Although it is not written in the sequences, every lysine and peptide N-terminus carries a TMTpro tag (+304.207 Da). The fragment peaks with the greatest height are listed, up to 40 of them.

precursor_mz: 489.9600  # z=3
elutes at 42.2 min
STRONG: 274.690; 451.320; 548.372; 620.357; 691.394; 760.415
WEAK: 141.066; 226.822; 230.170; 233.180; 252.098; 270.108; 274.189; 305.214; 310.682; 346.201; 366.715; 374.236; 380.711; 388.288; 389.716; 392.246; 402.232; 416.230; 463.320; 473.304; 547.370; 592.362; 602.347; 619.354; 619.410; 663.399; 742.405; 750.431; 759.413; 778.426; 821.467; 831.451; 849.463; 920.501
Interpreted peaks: y1 +K 451.320, y2 +P 548.372, y2++ 274.690, y3 +A 619.410, b1 +S 392.246, b3 +VE 620.357, b4 +A 691.394, b5 +S 778.426, b6 +A 849.463, b7 +A 920.501, b2-H2O 473.304, b3-H2O 602.347, b5-H2O 760.415, b6-H2O 831.451, a2 463.320, a3 592.362, a4 663.399, a5 750.431, a6 821.467, tag ion 305.214
Leading candidate: SVEASAAPK - near certain
Formula: C52[13C]14H112N12[15N]4O20 | Calculated mass: 1466.8590 Da | Precursor error: -0.6 ppm | Matched intensity: 82% | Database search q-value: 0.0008 | Observed mass: 1466.858 Da | Residues whose order the peaks leave open: V2-E3

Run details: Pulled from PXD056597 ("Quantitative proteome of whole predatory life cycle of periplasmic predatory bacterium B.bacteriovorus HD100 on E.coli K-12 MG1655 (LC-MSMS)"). Sample: Bdellovibrio bacteriovorus HD100. Digestion: trypsin. Measurements were performed with Orbitrap Fusion Lumos as the instrument.